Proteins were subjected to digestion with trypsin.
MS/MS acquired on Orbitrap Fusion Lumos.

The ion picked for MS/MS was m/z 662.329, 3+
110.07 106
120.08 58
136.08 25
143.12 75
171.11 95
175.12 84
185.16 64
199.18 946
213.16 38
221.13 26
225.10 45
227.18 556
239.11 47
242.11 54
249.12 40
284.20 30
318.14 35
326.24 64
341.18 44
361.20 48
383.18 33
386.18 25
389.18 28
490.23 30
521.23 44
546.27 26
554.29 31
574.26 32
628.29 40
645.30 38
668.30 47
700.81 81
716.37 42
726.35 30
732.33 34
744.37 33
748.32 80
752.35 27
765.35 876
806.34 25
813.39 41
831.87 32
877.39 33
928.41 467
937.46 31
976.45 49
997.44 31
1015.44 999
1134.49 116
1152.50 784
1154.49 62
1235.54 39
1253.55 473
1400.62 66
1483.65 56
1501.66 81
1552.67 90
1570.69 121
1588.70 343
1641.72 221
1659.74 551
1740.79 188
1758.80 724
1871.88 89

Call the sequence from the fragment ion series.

Precursor neutral mass is 1983.965 Da (m/z 662.329, charge state 3+).

y ladder, starting at 19.018 for water plus a proton, read from the C-terminus:
y1 175.12: +156.10 = R
y2 361.20: +186.08 = W
y3 521.23: +160.03 = C(+57.02)
y4 668.30: +147.07 = F
y5 765.35: +97.05 = P
y6 928.41: +163.06 = Y
y7 1015.44: +87.03 = S
y8 1152.50: +137.06 = H
y9 1253.55: +101.05 = T
y10 1400.62: +147.07 = F
y11 1501.66: +101.04 = T
y12 1588.70: +87.04 = S
y13 1659.74: +71.04 = A
y14 1758.80: +99.06 = V
y15 1871.88: +113.08 = L/I
Subtract the last y ion from the whole peptide (MH+): 113.09 = L/I

b-ion series, N-terminus onward, starting at 1.007 (a proton):
b2 227.18: +226.17 = maybe L/I + L/I
b3 326.24: +99.06 = V

LLVASTFTHSYPFC(cam)WR matches; calculated mass 1983.967 Da. Caveat: nothing in these steps tells L from I.

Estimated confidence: confident, 99%
Peaks accounted for:
110.07	H immonium
120.08	F immonium
136.08	Y immonium
143.12	internal VA-CO
171.11	internal VA
175.12	y1
185.16	internal LV-CO
199.18	a2
213.16	internal LV
221.13	internal TF-CO
225.10	internal HS
227.18	b2
239.11	internal TH
249.12	internal TF
284.20	internal LVA
326.24	b3
361.20	y2
383.18	y5(2+)
386.18	internal FTH
521.23	y3
668.30	y4
700.81	y10(2+)
748.32	y5-NH3
765.35	y5
928.41	y6
997.44	y7-H2O
1015.44	y7
1134.49	y8-H2O
1152.50	y8
1235.54	y9-H2O
1253.55	y9
1400.62	y10
1483.65	y11-H2O
1501.66	y11
1570.69	y12-H2O
1588.70	y12
1641.72	y13-H2O
1659.74	y13
1740.79	y14-H2O
1758.80	y14
1871.88	y15